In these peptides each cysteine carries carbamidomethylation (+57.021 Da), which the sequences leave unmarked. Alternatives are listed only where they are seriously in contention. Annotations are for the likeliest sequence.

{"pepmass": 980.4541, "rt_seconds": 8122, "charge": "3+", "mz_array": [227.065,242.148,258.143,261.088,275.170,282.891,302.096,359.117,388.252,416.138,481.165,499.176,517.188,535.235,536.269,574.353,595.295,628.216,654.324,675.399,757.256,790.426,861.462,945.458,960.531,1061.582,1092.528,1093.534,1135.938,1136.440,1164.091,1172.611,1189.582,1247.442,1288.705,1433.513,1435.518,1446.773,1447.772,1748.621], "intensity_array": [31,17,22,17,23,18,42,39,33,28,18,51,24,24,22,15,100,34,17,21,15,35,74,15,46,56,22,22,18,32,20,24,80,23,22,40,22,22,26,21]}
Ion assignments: 227.065 [b2-H2O], 242.148 [internal-LQ], 258.143 [y2-NH3], 261.088 [internal-ME], 275.170 [y2], 302.096 [b3], 359.117 [b4], 388.252 [y3], 416.138 [b5], 499.176 [b6-H2O], 517.188 [b6], 574.353 [y5], 628.216 [b7-H2O], 675.399 [y6], 757.256 [b8-H2O], 790.426 [y7], 861.462 [y8], 960.531 [y9], 1061.582 [y10], 1172.611 [y11-NH3], 1247.442 [b13-H2O], 1288.705 [y12], 1446.773 [y14], 1447.772 [y14 M+1]
Likeliest peptide: (ac)-SDGGGTEENSGTMEVSAVQTVADTSVLQK
Est. probability: 99%
Theoretical neutral mass: 2938.3350 Da; Intensity explained: 60%; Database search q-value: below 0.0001; Order not shown by the fragments: S1-G3, E7-V15, S16-A17, V18-Q19, S25-V26, Q28-K29

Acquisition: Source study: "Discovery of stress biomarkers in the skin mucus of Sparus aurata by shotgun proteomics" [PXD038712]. The sample material stems from Sparus aurata. Experimental condition: material: skin mucus; treatment: hypoxia. Protease: trypsin. Acquisition was done on Q Exactive.